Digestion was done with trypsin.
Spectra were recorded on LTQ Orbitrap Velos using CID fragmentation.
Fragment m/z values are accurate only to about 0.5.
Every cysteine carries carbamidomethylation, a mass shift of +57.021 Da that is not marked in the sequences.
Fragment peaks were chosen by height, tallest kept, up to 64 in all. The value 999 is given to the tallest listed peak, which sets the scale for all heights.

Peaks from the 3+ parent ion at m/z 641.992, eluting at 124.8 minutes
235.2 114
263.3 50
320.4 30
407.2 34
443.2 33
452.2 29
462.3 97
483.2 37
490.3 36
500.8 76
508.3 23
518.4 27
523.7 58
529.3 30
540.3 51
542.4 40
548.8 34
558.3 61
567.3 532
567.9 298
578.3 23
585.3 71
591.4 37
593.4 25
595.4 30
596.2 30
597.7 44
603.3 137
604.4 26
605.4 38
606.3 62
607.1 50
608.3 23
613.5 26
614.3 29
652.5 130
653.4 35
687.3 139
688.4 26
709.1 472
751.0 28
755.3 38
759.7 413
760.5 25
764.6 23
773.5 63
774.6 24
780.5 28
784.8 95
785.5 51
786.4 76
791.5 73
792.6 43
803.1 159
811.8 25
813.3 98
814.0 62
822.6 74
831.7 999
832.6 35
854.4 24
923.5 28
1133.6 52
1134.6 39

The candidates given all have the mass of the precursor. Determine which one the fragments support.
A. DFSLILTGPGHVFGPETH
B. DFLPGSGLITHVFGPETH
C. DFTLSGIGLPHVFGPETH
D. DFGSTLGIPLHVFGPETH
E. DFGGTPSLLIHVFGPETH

Final answer: D, DFGSTLGIPLHVFGPETH.

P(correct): 99%
Labelled peaks: 831.7 -> y16^2 | 567.3 -> y10^2 | 709.1 -> y13^2 | 759.7 -> y14^2 | 803.1 -> y15^2 | 687.3 -> y6 | 603.3 -> b6-H2O | 652.5 -> y12^2 | 235.2 -> a2 | 462.3 -> y8^2 | 786.4 -> y7 | 791.5 -> b8 | 1133.6 -> y10 | 540.3 -> y5 | 263.3 -> b2 | 792.6 -> b8 iso1 | 1134.6 -> y10 iso1 | 483.2 -> y4 | 407.2 -> b4 | 923.5 -> y8 | 604.4 -> b6-H2O iso1 | 688.4 -> y6 iso1 | 508.3 -> b5